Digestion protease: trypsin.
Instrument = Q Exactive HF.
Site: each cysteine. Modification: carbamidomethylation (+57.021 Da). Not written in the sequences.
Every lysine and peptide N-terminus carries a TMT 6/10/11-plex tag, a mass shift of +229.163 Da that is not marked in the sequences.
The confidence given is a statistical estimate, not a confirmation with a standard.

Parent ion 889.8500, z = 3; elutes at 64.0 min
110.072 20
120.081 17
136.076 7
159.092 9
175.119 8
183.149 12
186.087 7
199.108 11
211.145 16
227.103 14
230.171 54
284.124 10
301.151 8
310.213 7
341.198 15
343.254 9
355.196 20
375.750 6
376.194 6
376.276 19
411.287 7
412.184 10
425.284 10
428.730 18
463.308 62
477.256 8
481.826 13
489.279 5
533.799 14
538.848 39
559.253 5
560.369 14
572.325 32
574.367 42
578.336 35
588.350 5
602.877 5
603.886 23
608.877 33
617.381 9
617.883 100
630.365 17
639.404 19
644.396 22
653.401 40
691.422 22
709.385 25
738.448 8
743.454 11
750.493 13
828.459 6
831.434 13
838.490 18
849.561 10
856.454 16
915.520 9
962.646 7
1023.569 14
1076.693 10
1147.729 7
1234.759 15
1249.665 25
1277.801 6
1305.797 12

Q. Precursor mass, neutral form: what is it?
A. Subtract 1.00728 from the m/z and multiply the result by 3: 2666.528 Da.

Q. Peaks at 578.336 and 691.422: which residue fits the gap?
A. The separation is 113.086, consistent with leucine or isoleucine (L/I) at residue mass 113.084.

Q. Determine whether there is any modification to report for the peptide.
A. No reportable modification.

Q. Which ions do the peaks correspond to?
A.
120.081 → immonium F
136.076 → immonium Y
183.149 → internal-IP-CO
186.087 → internal-NA
199.108 → internal-PE-CO
211.145 → internal-IP
227.103 → internal-PE
230.171 → intact tag
284.124 → internal-PEG
375.750 → b2^2+
376.276 → y1
412.184 → internal-PEGQ
425.284 → b3^2+
463.308 → y2
481.826 → b4^2+
538.848 → b5^2+
559.253 → internal-PEGQF
574.367 → b6^2+
578.336 → y3
608.877 → b7-H2O^2+
617.883 → b7^2+
644.396 → b8-H2O^2+
653.401 → b8^2+
691.422 → y4
750.493 → b2
838.490 → y5
849.561 → b3
962.646 → b4
1023.569 → y7
1076.693 → b5
1147.729 → b6
1234.759 → b7
1249.665 → y9
1277.801 → a8
1305.797 → b8

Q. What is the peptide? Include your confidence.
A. YKVLNASAIPEGQFIDSK (0.99)

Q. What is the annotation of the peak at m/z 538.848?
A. The ion observed at m/z 538.848 is b5^2+. It represents the first 5 residues (YKVLN), charge 2+.

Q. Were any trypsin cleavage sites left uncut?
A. Cleavage did not occur after K2; the total is 1.

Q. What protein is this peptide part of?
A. Myosin-4 (Myh4, Q5SX39), residues 726 to 743; it is shared, with other genes numbering 2.